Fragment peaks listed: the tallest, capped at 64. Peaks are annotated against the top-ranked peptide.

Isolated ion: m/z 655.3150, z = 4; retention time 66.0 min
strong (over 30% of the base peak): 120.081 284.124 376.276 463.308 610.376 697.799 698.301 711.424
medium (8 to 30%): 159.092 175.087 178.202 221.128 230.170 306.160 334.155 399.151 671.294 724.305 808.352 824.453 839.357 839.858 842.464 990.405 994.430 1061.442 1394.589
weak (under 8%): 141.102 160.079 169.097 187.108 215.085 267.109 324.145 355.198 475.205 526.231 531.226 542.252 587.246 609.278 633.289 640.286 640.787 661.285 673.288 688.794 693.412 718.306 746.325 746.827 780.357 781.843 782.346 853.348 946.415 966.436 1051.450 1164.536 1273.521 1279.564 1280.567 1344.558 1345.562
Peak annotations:
* 376.28 = y(1)
* 463.31 = y(2)
* 610.38 = y(3)
* 711.42 = y(4)
* 842.46 = y(5)
* 334.16 = b(2)
* 542.25 = b(4)
* 671.29 = b(5)
* 808.35 = b(6)
* 994.43 = b(7)
* 1051.45 = b(8)
* 526.23 = b(8)²⁺
* 1164.54 = b(9)
* 1279.56 = b(10)
* 640.29 = b(10)²⁺
* 1394.59 = b(11)
* 697.80 = b(11)²⁺
* 746.33 = b(12)²⁺
* 781.84 = b(13)²⁺
* 839.36 = b(14)²⁺
* 693.41 = y(4)-H2O
* 824.45 = y(5)-H2O
* 688.79 = b(11)-H2O²⁺
* 306.16 = a(2)
* 780.36 = a(6)
* 966.44 = a(7)
* 141.10 = internal PA-CO
* 169.10 = internal PA
* 267.11 = internal HE
* 284.12 = internal DPA
* 324.15 = internal HW
* 399.15 = internal DDPA
* 475.21 = internal AHEH
* 120.08 = imm. F
* 159.09 = imm. W
* 230.17 = whole tag
* 640.79 = b(10)²⁺ iso1
* 698.30 = b(11)²⁺ iso1
* 746.83 = b(12)²⁺ iso1
* 782.35 = b(13)²⁺ iso1
* 1280.57 = b(10) iso1
Putative peptide: FWAHEHWGLDDPADVMTFSK(tmt) - 0.99
Mods: a TMT 6/10/11-plex tag on K20
Chemical formula: C119[13C]4H169N28[15N]O33S
Precursor error: +1.8 ppm
Intensity explained: 78%
Bond coverage: 17 of 19
Taxon: Mus musculus

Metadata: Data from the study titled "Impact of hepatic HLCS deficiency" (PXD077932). The sample material stems from Mus musculus. Sample details: run type: fraction series; material: liver; genotype: Hlcs floxed; time: 24 h fasted; tmt mix: eGFP-injected control and iCre-injected Hlcs liver knockout; fraction: 4. Protease: trypsin. Mass spectrometer: Orbitrap Fusion Lumos. Fragmentation method: HCD.